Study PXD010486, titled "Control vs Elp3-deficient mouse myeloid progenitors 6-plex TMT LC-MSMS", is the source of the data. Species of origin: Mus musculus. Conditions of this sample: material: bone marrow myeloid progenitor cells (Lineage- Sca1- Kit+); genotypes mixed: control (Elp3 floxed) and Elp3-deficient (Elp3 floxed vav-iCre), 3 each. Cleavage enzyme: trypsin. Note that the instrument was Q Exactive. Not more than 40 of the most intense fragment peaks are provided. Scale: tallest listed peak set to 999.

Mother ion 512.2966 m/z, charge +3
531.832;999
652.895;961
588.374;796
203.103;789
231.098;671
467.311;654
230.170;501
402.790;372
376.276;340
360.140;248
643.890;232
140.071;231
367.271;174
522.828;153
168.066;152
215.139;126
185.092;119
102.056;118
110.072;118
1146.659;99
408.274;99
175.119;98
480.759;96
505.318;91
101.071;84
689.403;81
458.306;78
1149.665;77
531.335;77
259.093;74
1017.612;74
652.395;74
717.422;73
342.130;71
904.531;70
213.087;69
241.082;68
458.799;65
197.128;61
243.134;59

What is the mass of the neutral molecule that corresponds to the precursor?
The expression (m/z − 1.00728) × 3 evaluates to 1533.868 Da.

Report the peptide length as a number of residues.
The peptide is 9 residues long.

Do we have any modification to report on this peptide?
Yes. What should be reported: a TMT 6/10/11-plex tag on K8 and a TMT 6/10/11-plex tag on K9.

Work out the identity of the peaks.
imm E: 102.056
a(2): 203.103
b(2)-H2O: 213.087
internal-EL-CO: 215.139
intact tag: 230.170
b(2): 231.098
internal-EE-H2O: 241.082
internal-EL: 243.134
internal-EE: 259.093
b(3)-H2O: 342.130
b(3): 360.140
y(2)++: 367.271
y(1): 376.276
y(3)++: 402.790
y(4)-H2O++: 458.306
y(4)-NH3++: 458.799
y(4)++: 467.311
y(5)-H2O++: 522.828
y(5)++: 531.832
y(6)++: 588.374
y(7)-H2O++: 643.890
y(7)++: 652.895
y(8)++: 717.422

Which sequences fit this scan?
TEELEEAK[TMT6plex]K[TMT6plex] - 99%

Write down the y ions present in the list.
y1, y2, y3, y4, y5, y6, y7 and y8.

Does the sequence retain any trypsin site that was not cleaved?
1 left uncut: after K8.